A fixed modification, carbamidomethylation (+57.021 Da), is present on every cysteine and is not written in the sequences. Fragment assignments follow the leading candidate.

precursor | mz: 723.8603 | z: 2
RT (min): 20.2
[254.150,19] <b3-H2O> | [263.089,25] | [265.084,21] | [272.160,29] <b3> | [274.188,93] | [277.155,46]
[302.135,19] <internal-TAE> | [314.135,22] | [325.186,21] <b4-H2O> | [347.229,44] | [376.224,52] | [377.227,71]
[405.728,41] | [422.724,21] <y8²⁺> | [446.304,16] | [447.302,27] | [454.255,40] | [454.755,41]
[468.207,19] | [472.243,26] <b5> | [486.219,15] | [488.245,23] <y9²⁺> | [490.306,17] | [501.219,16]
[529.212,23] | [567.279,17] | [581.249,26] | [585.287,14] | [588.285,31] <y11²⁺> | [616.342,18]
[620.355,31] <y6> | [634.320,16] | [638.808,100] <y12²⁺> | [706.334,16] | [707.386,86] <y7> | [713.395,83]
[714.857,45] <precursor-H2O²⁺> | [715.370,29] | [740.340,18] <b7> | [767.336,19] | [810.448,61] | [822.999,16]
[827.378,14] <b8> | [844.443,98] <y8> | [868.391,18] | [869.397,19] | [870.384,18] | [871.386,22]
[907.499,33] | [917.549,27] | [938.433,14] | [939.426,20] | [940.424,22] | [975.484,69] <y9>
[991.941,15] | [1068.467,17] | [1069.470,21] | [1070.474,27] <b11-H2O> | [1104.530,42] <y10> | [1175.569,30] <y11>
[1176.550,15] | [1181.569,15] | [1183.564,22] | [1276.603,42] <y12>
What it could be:
* AVTAEMHSGFGALR | very high
Modifications: none
Molecular formula: C62H99N19O19S
Calculated mass: 1445.7085 Da
Precursor error: -1.7 ppm
Matched intensity: 39%
Backbone bonds with an ion: 7 of 13
Source protein: Glutathione S-transferase domain protein (MXAN_0874, Q1DDY8)
Position in protein: 98-111
Precursor neutral mass: 1445.706 Da
Order not fixed by the main ion series: A1-V2, G9-R14
Looks chimeric with: PDTATVSSESEFSGHAHVAAPPPAGVDVR (4+), giving y2 274.188, b3 314.135, b5 486.219, b6 585.287, y6 616.342, y7 713.395, y8 810.448, y9 907.499

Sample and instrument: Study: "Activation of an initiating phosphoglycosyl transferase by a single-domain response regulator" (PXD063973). The biological source of the sample is Myxococcus xanthus DK 1622. Sample details: strain: DK1622 background; material: cells. Enzyme used for proteolysis: trypsin. The instrument in this experiment was Orbitrap Exploris 480; ions were fragmented by HCD.